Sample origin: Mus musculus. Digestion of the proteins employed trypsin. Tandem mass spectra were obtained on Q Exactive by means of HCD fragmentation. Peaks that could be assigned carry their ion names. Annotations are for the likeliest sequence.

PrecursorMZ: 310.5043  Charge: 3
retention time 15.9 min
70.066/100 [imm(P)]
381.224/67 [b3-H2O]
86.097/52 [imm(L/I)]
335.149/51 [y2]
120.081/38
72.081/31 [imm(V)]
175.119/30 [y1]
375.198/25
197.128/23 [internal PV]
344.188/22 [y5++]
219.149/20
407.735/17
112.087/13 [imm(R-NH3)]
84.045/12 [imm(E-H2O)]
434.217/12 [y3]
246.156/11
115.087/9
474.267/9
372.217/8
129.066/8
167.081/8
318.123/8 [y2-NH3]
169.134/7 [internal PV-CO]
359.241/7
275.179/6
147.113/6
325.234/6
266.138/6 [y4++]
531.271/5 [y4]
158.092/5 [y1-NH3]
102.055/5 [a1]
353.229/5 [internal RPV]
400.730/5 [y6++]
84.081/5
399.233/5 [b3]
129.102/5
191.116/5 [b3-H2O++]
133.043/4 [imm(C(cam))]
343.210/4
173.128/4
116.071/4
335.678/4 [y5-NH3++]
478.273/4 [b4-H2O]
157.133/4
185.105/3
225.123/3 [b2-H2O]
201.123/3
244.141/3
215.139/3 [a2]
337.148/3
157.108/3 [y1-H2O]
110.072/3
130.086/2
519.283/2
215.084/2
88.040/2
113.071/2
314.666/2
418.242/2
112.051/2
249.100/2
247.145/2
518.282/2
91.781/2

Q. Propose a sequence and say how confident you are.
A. EIRPVC[Carbamidomethyl]R
Certainty: almost certain

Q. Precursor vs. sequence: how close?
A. The calculated m/z comes out at 310.5044, for an error of -0.2 ppm.